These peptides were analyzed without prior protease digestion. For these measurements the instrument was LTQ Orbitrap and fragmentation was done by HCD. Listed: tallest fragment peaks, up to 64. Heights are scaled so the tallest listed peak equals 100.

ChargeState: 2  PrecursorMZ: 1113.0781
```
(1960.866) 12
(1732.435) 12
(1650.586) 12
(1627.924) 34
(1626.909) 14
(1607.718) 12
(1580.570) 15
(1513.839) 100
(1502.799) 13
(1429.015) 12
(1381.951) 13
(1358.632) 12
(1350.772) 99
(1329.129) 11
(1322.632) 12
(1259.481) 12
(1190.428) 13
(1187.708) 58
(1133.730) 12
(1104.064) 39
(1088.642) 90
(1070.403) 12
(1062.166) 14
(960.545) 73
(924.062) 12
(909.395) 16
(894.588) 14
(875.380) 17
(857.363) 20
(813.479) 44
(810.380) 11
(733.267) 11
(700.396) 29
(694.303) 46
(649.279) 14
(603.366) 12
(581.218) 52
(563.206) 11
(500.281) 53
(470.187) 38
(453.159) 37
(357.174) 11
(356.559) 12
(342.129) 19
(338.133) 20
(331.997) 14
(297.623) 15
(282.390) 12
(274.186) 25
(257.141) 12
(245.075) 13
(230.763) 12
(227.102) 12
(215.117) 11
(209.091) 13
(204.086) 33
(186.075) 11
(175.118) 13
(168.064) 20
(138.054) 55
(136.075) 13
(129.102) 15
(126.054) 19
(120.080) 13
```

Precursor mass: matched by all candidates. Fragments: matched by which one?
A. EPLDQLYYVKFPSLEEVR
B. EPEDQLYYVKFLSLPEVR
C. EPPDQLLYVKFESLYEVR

It's B: EPEDQLYYVKFLSLPEVR.

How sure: 0.99
Matched peaks: 175.118 = y1; 274.186 = y2; 500.281 = y4; 700.396 = y6; 813.479 = y7; 960.545 = y8; 1088.642 = y9; 1187.708 = y10; 1350.772 = y11; 1513.839 = y12; 1626.909 = y13; 227.102 = b2; 875.380 = b7; 209.091 = b2-H2O; 338.133 = b3-H2O; 453.159 = b4-H2O; 581.218 = b5-H2O; 694.303 = b6-H2O; 857.363 = b7-H2O; 1104.064 = precursor-H2O++; 245.075 = internal-ED; 342.129 = internal-PED; 357.174 = internal-DQL; 470.187 = internal-PEDQ; 120.080 = F immonium; 136.075 = Y immonium